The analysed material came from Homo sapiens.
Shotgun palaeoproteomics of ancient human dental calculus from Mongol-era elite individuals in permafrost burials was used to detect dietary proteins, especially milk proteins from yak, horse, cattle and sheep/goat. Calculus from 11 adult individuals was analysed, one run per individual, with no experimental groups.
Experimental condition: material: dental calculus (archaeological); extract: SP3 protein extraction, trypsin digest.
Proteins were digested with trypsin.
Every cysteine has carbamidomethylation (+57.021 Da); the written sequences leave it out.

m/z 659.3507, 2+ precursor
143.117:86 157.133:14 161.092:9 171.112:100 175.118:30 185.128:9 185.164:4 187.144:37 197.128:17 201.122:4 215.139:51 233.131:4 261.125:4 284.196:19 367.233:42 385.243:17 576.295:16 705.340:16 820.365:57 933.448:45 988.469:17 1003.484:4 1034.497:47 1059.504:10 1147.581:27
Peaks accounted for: 161.092 [y2], 576.295 [y6], 705.340 [y7], 820.365 [y8], 933.448 [y9], 1034.497 [y10], 1147.581 [y11], 171.112 [b2], 284.196 [b3], 385.243 [b4], 367.233 [b4-H2O], 143.117 [a2], 187.144 [int. LT-CO], 197.128 [int. LT-H2O], 215.139 [int. LT]
Best match: AVLTIDEKGTEAA (secure, 99%)
Mods: none
Theoretical neutral mass: 1316.6824 Da
Explained intensity: 85%
Backbone bonds with an ion: 7 of 12
Organism: Homo sapiens
Precursor neutral mass: 1316.687 Da
Residues the ladder does not order: A1-V2, K8-E11